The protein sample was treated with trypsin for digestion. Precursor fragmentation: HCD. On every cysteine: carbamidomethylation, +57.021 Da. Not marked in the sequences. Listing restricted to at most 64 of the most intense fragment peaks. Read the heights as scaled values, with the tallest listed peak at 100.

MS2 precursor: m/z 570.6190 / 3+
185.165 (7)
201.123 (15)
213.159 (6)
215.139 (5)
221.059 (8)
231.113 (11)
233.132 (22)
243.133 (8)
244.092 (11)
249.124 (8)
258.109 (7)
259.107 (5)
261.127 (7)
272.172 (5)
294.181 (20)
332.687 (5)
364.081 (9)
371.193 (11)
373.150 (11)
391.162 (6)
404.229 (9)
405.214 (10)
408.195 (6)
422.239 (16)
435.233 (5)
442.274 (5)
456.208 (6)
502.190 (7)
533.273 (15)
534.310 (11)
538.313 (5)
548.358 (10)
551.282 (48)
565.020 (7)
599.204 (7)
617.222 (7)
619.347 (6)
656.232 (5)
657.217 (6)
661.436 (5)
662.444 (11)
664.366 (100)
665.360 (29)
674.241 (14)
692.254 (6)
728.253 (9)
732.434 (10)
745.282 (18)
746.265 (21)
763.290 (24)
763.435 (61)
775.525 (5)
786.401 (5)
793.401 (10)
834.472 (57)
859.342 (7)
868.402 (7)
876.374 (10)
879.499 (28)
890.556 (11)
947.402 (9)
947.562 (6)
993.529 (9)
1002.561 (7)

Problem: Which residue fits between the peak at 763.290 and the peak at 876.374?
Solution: The two peaks differ by 113.084; this matches leucine or isoleucine (L/I), residue mass 113.084.

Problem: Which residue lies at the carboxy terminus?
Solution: Lysine (K).

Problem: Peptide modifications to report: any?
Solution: Yes. Present: deamidation on Q12.

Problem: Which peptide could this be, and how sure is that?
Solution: {"EFNEDGALAVLQ[Deamidated]QFK": "99%"}

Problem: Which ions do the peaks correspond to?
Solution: 294.181 -> y2, 422.239 -> y3, 551.282 -> y4, 664.366 -> y5, 332.687 -> y5 2+, 763.435 -> y6, 834.472 -> y7, 947.562 -> y8, 538.313 -> y10 2+, 391.162 -> b3, 692.254 -> b6, 763.290 -> b7, 876.374 -> b8, 404.229 -> y3-H2O, 405.214 -> y3-NH3, 533.273 -> y4-H2O, 259.107 -> b2-H2O, 373.150 -> b3-H2O, 502.190 -> b4-H2O, 617.222 -> b5-H2O, 674.241 -> b6-H2O, 745.282 -> b7-H2O, 746.265 -> b7-NH3, 859.342 -> b8-NH3, 249.124 -> a2, 185.165 -> int VL-CO, 213.159 -> int VL, 215.139 -> int LQ[Deamidated]-CO, 243.133 -> int LQ[Deamidated], 244.092 -> int NE, 258.109 -> int Q[Deamidated]Q, 371.193 -> int LQ[Deamidated]Q

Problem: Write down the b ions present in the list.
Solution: b3, b6, b7 and b8.